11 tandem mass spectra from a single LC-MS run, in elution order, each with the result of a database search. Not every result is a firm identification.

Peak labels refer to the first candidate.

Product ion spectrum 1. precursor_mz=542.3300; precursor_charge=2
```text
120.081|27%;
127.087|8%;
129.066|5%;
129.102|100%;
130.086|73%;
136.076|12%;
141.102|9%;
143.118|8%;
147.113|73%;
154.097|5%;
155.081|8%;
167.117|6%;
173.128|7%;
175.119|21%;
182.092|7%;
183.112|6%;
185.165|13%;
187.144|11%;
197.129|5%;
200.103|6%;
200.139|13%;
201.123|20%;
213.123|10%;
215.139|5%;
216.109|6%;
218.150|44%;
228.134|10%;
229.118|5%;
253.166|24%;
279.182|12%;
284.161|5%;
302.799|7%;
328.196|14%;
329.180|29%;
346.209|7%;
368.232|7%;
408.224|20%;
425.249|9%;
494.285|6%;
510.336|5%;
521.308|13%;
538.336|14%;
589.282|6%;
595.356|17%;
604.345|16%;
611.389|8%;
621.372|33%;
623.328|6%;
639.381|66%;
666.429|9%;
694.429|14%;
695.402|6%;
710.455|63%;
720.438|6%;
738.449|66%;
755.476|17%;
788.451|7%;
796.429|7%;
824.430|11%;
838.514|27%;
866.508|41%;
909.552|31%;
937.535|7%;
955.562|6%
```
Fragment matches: y1-18 (129.102) | y1-17 (130.086) | y1 (147.113) | internal LT-28 (187.144) | internal LT-18 (197.129) | internal QA (200.103) | y2-18 (200.139) | y2-17 (201.123) | internal LT (215.139) | y2 (218.150) | internal VQ (228.134) | b2-17 (279.182) | y3-18 (328.196) | y3-17 (329.180) | y3 (346.209) | b3-17 (408.224) | b3 (425.249) | a4 (510.336) | b4-17 (521.308) | b4 (538.336) | a5 (611.389) | b5-18 (621.372) | b5 (639.381) | a6 (710.455) | b6-18 (720.438) | b6 (738.449) | y7 (788.451) | a7 (838.514) | b7 (866.508)
Candidate sequences:
- (+26)-IRELTVQAK [0.90]
Precursor mass error: +0.6 ppm
Explained intensity: 68%

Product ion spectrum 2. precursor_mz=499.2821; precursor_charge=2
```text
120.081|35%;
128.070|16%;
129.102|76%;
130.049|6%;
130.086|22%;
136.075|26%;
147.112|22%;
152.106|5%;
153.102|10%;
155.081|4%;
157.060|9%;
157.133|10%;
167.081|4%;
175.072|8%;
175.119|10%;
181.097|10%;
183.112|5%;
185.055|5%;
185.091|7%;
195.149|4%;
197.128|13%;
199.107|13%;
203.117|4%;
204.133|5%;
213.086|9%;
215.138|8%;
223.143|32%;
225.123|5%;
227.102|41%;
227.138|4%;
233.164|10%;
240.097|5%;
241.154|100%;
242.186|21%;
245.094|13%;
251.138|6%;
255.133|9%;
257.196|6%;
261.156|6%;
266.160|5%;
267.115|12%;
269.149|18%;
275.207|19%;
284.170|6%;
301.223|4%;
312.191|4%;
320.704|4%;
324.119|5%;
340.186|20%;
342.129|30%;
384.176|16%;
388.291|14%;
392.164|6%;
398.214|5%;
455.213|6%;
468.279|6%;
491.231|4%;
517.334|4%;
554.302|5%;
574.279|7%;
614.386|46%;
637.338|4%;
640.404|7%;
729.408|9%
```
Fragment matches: a1 (128.070) | y1-18 (129.102) | y1-17 (130.086) | y1 (147.112) | a2 (241.154) | b2-18 (251.138) | y2-18 (257.196) | b2 (269.149) | y2 (275.207) | internal DPE-18 (324.119) | internal PEL (340.186) | internal DPE (342.129) | b3 (384.176) | y3 (388.291) | internal LDPE (455.213) | internal PELK (468.279) | y4 (517.334) | y5 (614.386) | y6 (729.408)
Candidate sequences:
- (+26)-ELDPELKK [0.70]

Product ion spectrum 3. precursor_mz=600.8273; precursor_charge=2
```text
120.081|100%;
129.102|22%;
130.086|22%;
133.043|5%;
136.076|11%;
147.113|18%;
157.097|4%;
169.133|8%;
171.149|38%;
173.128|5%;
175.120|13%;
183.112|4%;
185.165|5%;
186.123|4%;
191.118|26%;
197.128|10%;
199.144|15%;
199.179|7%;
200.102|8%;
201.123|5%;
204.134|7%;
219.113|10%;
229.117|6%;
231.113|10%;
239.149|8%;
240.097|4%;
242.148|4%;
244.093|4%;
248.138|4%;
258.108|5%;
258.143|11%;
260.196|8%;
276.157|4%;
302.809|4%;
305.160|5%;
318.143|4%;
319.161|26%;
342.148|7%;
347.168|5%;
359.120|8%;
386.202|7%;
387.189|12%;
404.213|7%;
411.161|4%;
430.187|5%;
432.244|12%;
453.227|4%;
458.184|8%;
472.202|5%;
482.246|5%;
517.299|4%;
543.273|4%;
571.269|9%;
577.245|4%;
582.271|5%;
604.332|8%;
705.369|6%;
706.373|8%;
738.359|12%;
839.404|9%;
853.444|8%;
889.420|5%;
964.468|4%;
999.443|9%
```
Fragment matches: y1-18 (129.102) | y1-17 (130.086) | y1 (147.113) | a2 (171.149) | y2-18 (186.123) | b2 (199.144) | y2 (204.134) | y3 (319.161) | internal DEN (359.120) | y4 (432.244) | internal DENV (458.184) | internal IDEN (472.202) | y8 (889.420)
Candidate sequences:
- VVIDENVIN(deam)GK [0.99]
Precursor mass error: +0.2 ppm
Explained intensity: 30%

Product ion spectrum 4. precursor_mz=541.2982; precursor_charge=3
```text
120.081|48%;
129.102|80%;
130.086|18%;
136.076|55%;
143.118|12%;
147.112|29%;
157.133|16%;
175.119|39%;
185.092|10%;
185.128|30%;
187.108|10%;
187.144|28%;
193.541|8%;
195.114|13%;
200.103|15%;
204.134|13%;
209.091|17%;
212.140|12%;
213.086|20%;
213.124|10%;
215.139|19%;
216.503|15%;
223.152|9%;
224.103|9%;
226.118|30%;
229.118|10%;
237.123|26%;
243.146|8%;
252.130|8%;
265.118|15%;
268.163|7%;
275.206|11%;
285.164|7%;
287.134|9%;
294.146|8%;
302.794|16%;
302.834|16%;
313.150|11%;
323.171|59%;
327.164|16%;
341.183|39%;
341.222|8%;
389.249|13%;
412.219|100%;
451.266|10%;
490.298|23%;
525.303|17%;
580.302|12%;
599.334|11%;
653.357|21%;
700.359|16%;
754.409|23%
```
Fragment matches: y1-18 (129.102) | y1-17 (130.086) | imm. Y (136.076) | y1 (147.112) | a2 (185.128) | internal TL-28 (187.144) | b2-18 (195.114) | internal QA (200.103) | b2 (213.124) | internal TL (215.139) | internal TY-28 (237.123) | internal NK (243.146) | internal TY (265.118) | y2 (275.206) | internal SQA (287.134) | b3-18 (323.171) | b3 (341.183) | y3 (389.249) | b4 (412.219) | y4 (490.298) | b5 (525.303) | y5 (653.357) | y6 (754.409)
Candidate sequences:
- (+26)-VSQALETLTYTNKK [0.90]
Precursor mass error: +0.3 ppm
Explained intensity: 61%

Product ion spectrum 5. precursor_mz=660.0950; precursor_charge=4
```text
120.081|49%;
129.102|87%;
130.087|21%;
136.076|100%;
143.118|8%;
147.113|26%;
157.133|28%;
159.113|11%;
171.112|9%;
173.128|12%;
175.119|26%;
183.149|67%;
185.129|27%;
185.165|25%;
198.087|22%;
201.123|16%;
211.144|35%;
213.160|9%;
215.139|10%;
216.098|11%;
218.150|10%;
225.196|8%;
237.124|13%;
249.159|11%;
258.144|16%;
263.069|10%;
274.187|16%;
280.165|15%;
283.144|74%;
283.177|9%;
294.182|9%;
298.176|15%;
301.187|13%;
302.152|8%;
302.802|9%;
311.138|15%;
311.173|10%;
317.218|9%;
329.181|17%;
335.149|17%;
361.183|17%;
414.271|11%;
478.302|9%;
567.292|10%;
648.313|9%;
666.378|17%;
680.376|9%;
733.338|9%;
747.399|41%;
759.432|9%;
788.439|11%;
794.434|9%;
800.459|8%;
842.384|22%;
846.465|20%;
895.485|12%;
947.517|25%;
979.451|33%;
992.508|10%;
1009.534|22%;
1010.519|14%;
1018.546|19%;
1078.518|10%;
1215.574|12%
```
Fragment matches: y1-18 (129.102) | y1-17 (130.087) | y1 (147.113) | y3^2+ (159.113) | y2-17 (201.123) | b2-17 (211.144) | y2 (218.150) | y8^3+ (301.187) | y3 (317.218)
Candidate sequences:
- KVLESAIANAEHNDGADIDDLKVAK with an M+1 precursor [0.60]

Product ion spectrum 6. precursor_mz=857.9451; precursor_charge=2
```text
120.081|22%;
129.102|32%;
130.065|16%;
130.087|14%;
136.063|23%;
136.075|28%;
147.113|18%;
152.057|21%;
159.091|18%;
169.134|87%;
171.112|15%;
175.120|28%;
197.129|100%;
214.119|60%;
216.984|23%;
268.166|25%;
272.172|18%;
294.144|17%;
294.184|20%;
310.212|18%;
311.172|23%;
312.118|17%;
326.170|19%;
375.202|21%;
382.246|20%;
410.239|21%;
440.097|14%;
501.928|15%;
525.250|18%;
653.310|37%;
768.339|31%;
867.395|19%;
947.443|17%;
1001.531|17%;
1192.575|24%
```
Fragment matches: imm. F (120.081) | y1-18 (129.102) | y1-17 (130.087) | y1 (147.113) | b2 (214.119) | b3-17 (294.144) | y2 (294.184) | internal PVI (310.212) | b3 (311.172) | internal PEV (326.170) | a4 (382.246) | b4 (410.239) | y4 (525.250) | y5 (653.310) | y6 (768.339) | y7 (867.395) | y10 (1192.575)
Candidate sequences:
- VNPVIPEVVN(deam)QAC(cam)FK [0.98]
Precursor mass error: -0.2 ppm
Explained intensity: 45%

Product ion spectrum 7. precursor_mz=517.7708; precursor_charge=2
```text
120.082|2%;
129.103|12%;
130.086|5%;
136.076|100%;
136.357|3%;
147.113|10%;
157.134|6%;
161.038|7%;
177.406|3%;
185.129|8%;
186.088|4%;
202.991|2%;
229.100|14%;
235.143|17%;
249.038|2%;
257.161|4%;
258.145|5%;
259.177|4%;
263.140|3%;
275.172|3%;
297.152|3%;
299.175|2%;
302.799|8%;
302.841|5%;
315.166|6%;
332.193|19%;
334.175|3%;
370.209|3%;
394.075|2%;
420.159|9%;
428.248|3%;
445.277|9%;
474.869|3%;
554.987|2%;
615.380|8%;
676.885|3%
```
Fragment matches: none made
Candidate sequences: no peptide assigned

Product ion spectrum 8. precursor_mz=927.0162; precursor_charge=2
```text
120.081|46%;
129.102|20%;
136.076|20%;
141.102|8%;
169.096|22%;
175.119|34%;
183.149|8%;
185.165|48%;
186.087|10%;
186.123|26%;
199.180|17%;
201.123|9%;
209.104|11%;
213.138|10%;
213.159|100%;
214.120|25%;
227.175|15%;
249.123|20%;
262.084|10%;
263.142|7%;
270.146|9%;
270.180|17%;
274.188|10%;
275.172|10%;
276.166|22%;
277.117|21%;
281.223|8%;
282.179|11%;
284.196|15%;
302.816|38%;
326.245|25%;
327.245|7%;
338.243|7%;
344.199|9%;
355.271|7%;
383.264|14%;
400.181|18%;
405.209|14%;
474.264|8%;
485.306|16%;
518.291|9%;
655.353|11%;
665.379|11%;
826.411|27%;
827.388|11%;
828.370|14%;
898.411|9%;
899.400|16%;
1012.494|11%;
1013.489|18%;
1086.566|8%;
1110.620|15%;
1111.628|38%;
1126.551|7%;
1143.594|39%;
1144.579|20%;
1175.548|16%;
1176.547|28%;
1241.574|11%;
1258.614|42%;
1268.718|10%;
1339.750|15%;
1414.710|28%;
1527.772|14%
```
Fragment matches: imm. F (120.081) | y1 (175.119) | a2 (185.165) | b2 (213.159) | internal LGV (270.180) | internal ILG (284.196) | b3 (326.245) | internal ILGV (383.264) | y3 (405.209) | y4 (518.291) | y5 (655.353) | y7 (826.411) | y9 (1086.566) | y10-17 (1126.551) | y10 (1143.594) | y11-17 (1241.574) | y11 (1258.614) | y13 (1414.710) | y14 (1527.772)
Candidate sequences:
- VLILGVN(deam)GFIGNHLTER [0.98]
Precursor mass error: -1.5 ppm
Explained intensity: 43%

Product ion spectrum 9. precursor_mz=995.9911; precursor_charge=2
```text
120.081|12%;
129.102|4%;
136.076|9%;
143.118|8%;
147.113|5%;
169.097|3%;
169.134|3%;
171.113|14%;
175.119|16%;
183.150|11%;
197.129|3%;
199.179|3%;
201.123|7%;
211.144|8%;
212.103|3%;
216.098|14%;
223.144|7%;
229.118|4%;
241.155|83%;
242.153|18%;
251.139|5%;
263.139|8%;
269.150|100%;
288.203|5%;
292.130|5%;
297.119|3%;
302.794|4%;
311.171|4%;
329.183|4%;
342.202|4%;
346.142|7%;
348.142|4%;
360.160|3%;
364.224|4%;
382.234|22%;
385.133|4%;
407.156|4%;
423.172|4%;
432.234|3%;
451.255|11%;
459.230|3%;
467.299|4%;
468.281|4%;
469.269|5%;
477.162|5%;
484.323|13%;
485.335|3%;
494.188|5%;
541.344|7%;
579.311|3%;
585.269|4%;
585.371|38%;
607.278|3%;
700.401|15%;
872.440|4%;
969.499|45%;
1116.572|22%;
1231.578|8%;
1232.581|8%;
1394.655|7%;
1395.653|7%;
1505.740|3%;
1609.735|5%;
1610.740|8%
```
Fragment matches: imm. F (120.081) | imm. Y (136.076) | internal PV-28 (169.134) | y1 (175.119) | internal PV (197.129) | internal LS (201.123) | internal SQ (216.098) | a2 (241.155) | b2-18 (251.139) | b2 (269.150) | y2 (288.203) | internal QY (292.130) | internal LSQ-18 (311.171) | internal LSQ (329.183) | b3-18 (364.224) | b3 (382.234) | internal PGDD (385.133) | internal QYD (407.156) | b4-18 (451.255) | y4-17 (467.299) | b4 (469.269) | y4 (484.323) | internal SQYD (494.188) | b5-18 (579.311) | y5 (585.371) | y6 (700.401) | y8 (872.440) | y9 (969.499) | y10 (1116.572) | y12 (1394.655) | y12 isotope (1395.653) | y14 (1609.735) | y14 isotope (1610.740)
Candidate sequences:
- (+26)-ELLSQYDFPGDDTPVIR [0.85]
Precursor mass error: -0.4 ppm
Explained intensity: 73%

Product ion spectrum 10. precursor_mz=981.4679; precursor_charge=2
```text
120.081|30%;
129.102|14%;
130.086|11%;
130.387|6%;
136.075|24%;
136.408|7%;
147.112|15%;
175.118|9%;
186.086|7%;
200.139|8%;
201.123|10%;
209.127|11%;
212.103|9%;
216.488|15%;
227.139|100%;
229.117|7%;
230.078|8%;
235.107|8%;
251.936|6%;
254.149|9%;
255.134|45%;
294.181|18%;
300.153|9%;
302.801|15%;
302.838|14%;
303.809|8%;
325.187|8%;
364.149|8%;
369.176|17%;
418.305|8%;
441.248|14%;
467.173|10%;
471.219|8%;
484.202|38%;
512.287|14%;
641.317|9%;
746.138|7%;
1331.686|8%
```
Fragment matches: imm. F (120.081) | y1-18 (129.102) | y1-17 (130.086) | imm. Y (136.075) | y1 (147.112) | internal NA (186.086) | a2 (227.139) | internal ND (230.078) | internal AY (235.107) | b2 (255.134) | y2 (294.181) | internal AYE (364.149) | b3 (369.176) | y3 (441.248) | b4-17 (467.173) | b4 (484.202) | y4 (512.287) | y5 (641.317) | y12 (1331.686)
Candidate sequences:
- (+26)-DLNDFGTINAAYEAFFK [0.85]
Precursor mass error: +0.3 ppm
Explained intensity: 70%

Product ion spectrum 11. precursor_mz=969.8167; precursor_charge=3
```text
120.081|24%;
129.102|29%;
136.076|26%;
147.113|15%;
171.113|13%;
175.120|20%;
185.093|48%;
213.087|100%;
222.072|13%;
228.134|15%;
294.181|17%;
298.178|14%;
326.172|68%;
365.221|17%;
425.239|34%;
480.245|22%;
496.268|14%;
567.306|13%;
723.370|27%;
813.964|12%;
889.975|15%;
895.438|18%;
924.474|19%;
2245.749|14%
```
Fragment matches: imm. F (120.081) | y1-18 (129.102) | imm. Y (136.076) | y1 (147.113) | internal VA (171.113) | a2 (185.093) | b2 (213.087) | internal NI (228.134) | y2 (294.181) | a3 (298.178) | b3 (326.172) | y3 (365.221) | b4 (425.239) | y4 (480.245)
Candidate sequences:
- (+26)-DALVAANIEMGLALADDEVDYLVDAFK [0.40]

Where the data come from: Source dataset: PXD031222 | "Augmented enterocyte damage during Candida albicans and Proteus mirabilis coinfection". Species in the dataset: Candida albicans and Proteus mirabilis HI4320. Sample conditions: strain: HI4320; medium: KBM cell culture medium; treatment: none (unconditioned medium); time: 5 h. The protein sample was treated with trypsin for digestion. Instrument for these spectra: Q Exactive HF.